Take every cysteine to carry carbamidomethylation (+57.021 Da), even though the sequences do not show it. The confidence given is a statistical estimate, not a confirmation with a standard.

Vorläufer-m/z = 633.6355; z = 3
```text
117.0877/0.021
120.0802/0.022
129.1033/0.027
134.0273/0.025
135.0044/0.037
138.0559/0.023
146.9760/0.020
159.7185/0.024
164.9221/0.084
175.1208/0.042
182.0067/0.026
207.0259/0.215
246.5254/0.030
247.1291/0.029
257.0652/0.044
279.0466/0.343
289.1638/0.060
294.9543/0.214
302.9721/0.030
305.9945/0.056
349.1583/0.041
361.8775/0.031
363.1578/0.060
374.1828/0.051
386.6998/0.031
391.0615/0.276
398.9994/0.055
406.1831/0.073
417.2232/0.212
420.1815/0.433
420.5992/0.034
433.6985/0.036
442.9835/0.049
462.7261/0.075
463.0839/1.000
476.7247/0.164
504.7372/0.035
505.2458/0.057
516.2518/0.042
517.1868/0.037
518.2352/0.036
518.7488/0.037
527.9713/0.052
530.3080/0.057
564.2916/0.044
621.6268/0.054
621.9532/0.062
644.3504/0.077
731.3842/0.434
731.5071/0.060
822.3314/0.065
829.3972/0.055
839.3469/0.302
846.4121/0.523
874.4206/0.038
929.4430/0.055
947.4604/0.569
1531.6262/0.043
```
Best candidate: [Acetyl]-GVHGTACNLTDSNLQNR - almost certain
PTMs: acetylation on the N-terminus
Elemental formula: C75H123N27O29S
Monoisotopic mass: 1897.8701 Da
Error: +7.7 ppm
Share of listed intensity explained: 45%
Bonds covered: 10 of 16
Protein match: Cas scaffolding protein family member 4 (CASS4, Q9NQ75)
Measured neutral mass: 1897.885 Da
Ion assignments: y8 (947.4604), y7 (846.4121), y6 (731.3842), b8++ (420.1815), b8 (839.3469), y3 (417.2232), b9++ (476.7247), y5 (644.3504), b8-NH3 (822.3314), y2 (289.1638), b7++ (363.1578), y4 (530.3080), y8-H2O (929.4430), y1 (175.1208)

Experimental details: The sample was taken from Homo sapiens. Digestion of the proteins employed trypsin. MS2 fragmentation method: HCD.